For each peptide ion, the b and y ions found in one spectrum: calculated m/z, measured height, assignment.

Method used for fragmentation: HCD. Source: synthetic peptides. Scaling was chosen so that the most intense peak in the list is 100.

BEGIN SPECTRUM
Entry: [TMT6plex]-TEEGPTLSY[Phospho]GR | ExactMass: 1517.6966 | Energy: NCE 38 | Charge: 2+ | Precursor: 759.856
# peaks
'175.119' '73' (y(1))
'232.140' '25' (y(2))
'331.218' '72' (b(1))
'460.260' '90' (b(2))
'475.170' '18' (y(3))
'562.202' '38' (y(4))
'589.303' '100' (b(3))
'646.325' '69' (b(4))
'675.286' '21' (y(5))
'743.377' '6' (b(5))
'776.334' '9' (y(6))
'844.425' '51' (b(6))
'873.387' '33' (y(7))
'930.408' '70' (y(8))
'957.509' '23' (b(7))
'1044.541' '15' (b(8))
'1059.451' '14' (y(9))
'1188.493' '9' (y(10))
'1344.592' '19' (b(10))
END SPECTRUM

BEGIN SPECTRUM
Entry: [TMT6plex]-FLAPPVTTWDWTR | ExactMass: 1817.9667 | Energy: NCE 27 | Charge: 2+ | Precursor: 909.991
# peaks
'175.119' '6' (y(1))
'276.167' '1' (y(2))
'377.239' '25' (b(1))
'462.246' '29' (y(3))
'490.323' '39' (b(2))
'561.360' '100' (b(3))
'577.273' '1' (y(4))
'629.814' '12' (y(10)^2)
'658.413' '3' (b(4))
'854.534' '4' (b(6))
'864.400' '1' (y(6))
'955.581' '2' (b(7))
'965.448' '2' (y(7))
'1056.629' '1' (b(8))
'1161.569' '4' (y(9))
'1258.621' '42' (y(10))
'1329.659' '9' (y(11))
'1357.735' '7' (b(10))
'1442.743' '7' (y(12))
END SPECTRUM

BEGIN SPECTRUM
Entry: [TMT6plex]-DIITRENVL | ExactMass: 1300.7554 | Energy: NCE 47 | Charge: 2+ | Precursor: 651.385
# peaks
'132.102' '5' (y(1))
'231.170' '9' (y(2))
'345.197' '100' (b(1))
'414.761' '8' (b(5)^2)
'458.281' '95' (b(2))
'479.290' '4' (y(8)^2)
'536.303' '5' (b(7)^2)
'571.365' '68' (b(3))
'585.838' '1' (b(8)^2)
'630.357' '6' (y(5))
'672.413' '19' (b(4))
'731.405' '8' (y(6))
'844.489' '17' (y(7))
'957.573' '18' (y(8))
END SPECTRUM

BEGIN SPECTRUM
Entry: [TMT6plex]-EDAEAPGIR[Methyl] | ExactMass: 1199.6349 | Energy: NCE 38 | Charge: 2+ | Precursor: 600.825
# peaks
'189.135' '100' (y(1))
'359.213' '23' (b(1))
'456.293' '20' (y(4))
'474.240' '50' (b(2))
'527.330' '34' (y(5))
'545.277' '14' (b(3))
'674.319' '66' (b(4))
'727.410' '49' (y(7))
'745.357' '69' (b(5))
'842.437' '22' (y(8))
'899.431' '49' (b(7))
'1012.515' '10' (b(8))
END SPECTRUM

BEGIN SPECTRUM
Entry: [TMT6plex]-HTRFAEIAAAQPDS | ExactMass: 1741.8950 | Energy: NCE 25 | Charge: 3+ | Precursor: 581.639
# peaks
'221.077' '1' (y(2))
'318.130' '48' (y(3))
'542.809' '2' (b(7)^2)
'578.327' '8' (b(8)^2)
'613.846' '20' (b(9)^2)
'649.364' '24' (b(10)^2)
'713.394' '100' (b(11)^2)
'819.433' '1' (b(13)^2)
END SPECTRUM

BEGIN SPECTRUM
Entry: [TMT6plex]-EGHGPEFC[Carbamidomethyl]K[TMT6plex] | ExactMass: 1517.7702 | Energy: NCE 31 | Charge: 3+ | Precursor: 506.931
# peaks
'268.657' '9' (y(2)^2)
'277.150' '27' (b(3)^2)
'305.661' '50' (b(4)^2)
'342.191' '4' (y(3)^2)
'354.187' '14' (b(5)^2)
'359.213' '4' (b(1))
'376.276' '45' (y(1))
'416.234' '14' (b(2))
'418.709' '100' (b(6)^2)
'455.239' '48' (y(5)^2)
'483.749' '30' (y(6)^2)
'492.243' '18' (b(7)^2)
'536.306' '92' (y(2))
'553.293' '73' (b(3))
'572.258' '4' (b(8)^2)
'610.315' '71' (b(4))
'683.375' '82' (y(3))
'812.417' '30' (y(4))
'836.410' '3' (b(6))
'909.470' '13' (y(5))
'966.492' '7' (y(6))
END SPECTRUM

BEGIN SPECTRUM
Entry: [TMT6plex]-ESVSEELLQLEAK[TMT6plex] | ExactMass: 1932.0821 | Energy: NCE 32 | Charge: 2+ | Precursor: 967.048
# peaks
'359.213' '60' (b(1))
'376.276' '82' (y(1))
'446.245' '46' (b(2))
'447.313' '100' (y(2))
'545.313' '55' (b(3))
'576.355' '67' (y(3))
'632.345' '27' (b(4))
'689.440' '65' (y(4))
'761.388' '42' (b(5))
'817.498' '65' (y(5))
'890.430' '80' (b(6))
'930.582' '49' (y(6))
'1003.515' '80' (b(7))
'1043.666' '32' (y(7))
'1116.599' '62' (b(8))
'1172.709' '26' (y(8))
'1244.657' '51' (b(9))
'1301.751' '13' (y(9))
'1357.741' '26' (b(10))
'1388.783' '36' (y(10))
'1486.784' '32' (b(11))
'1557.821' '14' (b(12))
'1574.884' '19' (y(12))
END SPECTRUM

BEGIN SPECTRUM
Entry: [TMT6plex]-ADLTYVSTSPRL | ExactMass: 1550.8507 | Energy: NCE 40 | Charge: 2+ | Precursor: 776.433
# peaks
'132.102' '2' (y(1))
'301.207' '27' (b(1))
'385.256' '21' (y(3))
'416.234' '100' (b(2))
'472.288' '9' (y(4))
'529.318' '30' (b(3))
'573.336' '5' (y(5))
'630.366' '50' (b(4))
'660.367' '10' (y(6))
'710.885' '7' (b(11)^2)
'759.436' '7' (y(7))
'793.429' '51' (b(5))
'892.498' '23' (b(6))
'922.499' '10' (y(8))
'979.530' '15' (b(7))
'1023.547' '25' (y(9))
'1080.578' '4' (b(8))
'1136.631' '27' (y(10))
'1251.658' '8' (y(11))
'1264.662' '3' (b(10))
END SPECTRUM